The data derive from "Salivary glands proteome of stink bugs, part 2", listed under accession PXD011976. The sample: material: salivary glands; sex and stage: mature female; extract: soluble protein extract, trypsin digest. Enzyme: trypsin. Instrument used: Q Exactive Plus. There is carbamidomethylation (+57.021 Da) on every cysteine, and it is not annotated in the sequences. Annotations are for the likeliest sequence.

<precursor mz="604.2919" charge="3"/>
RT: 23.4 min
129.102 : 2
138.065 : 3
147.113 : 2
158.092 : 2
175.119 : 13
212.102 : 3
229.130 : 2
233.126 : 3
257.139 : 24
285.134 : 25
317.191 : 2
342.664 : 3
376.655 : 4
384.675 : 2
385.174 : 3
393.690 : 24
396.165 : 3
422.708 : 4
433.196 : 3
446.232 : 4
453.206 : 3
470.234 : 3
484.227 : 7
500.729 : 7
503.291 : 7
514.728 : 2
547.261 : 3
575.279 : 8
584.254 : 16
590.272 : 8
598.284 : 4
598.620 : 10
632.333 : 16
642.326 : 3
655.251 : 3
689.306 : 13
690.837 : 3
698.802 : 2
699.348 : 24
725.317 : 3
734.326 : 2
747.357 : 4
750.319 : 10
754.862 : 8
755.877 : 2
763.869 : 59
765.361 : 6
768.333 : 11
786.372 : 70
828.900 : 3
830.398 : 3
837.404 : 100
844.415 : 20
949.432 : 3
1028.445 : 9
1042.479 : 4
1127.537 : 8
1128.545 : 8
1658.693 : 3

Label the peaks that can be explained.
y1-NH3 = 158.09, y1 = 175.12, y2-NH3 = 229.13, a2 = 257.14, b2 = 285.13, b5(2+) = 342.66, b3-H2O = 396.17, y8(2+) = 422.71, b7(2+) = 484.23, y5 = 503.29, internal-FENR = 547.26, b9(2+) = 590.27, prec-H2O(3+) = 598.28, prec-NH3(3+) = 598.62, y6 = 632.33, y11(2+) = 642.33, b11-H2O(2+) = 689.31, y12-NH3(2+) = 690.84, y12(2+) = 699.35, b12-NH3(2+) = 725.32, y7 = 747.36, y13-H2O(2+) = 754.86, y13(2+) = 763.87, y14-NH3(2+) = 828.90, y14(2+) = 837.40, y8 = 844.42, b7-H2O = 949.43, y10 = 1127.54, y10 13C = 1128.55

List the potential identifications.
HFENRPWPDESAVAR [0.99]
Probably mixed in: LSDHMPSPYPNEEAAR [z=3] - y3 = 317.19, y4 = 446.23, b4 = 453.21, y5 = 575.28, b7 = 768.33, y7 = 786.37, b9 = 1028.45